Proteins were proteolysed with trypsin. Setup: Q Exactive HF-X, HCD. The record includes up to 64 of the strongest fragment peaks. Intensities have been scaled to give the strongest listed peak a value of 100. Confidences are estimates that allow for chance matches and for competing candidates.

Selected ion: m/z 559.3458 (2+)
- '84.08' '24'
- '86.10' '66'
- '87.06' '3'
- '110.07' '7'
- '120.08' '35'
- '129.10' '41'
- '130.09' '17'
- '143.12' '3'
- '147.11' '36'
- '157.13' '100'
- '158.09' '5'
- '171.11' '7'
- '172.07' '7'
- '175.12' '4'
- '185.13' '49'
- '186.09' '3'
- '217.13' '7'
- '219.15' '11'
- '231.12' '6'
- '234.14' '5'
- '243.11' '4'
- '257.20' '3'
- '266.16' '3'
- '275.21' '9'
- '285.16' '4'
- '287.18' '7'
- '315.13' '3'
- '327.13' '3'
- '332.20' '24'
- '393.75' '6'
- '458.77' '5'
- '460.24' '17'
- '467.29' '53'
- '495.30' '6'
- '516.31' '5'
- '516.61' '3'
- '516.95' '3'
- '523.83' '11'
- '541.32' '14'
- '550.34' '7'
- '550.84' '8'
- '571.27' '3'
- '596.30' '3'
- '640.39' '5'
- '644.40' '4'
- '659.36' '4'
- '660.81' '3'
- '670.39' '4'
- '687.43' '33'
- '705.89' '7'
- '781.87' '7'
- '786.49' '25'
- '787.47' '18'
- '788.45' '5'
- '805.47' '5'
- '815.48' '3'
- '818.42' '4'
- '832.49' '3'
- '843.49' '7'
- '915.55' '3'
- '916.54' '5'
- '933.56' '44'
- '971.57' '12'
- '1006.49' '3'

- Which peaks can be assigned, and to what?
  [(84.08, "immonium K-NH3"), (86.10, "immonium L/I"), (120.08, "immonium F"), (129.10, "y1-H2O"), (130.09, "y1-NH3"), (147.11, "y1"), (157.13, "a2"), (185.13, "b2"), (257.20, "y2-H2O"), (275.21, "y2"), (332.20, "b3"), (393.75, "y7^2"), (458.77, "y8-NH3^2"), (467.29, "y8^2"), (523.83, "y9^2"), (550.34, "p-H2O^2"), (550.84, "p-NH3^2"), (670.39, "y6-NH3"), (687.43, "y6"), (786.49, "y7"), (843.49, "b8"), (916.54, "y8-NH3"), (933.56, "y8"), (971.57, "b9")]

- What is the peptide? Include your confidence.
  #1 AIFVGRAQKK | near certain

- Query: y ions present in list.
  y1, y2, y6, y7, y8 and y9.

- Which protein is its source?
  Polyadenylate-binding protein (Pabpc4, Q6PHQ9), residues 260 to 269.

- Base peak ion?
  Identity of m/z 157.13: a2 - the first 2 residues (AI), charge 1+, minus CO.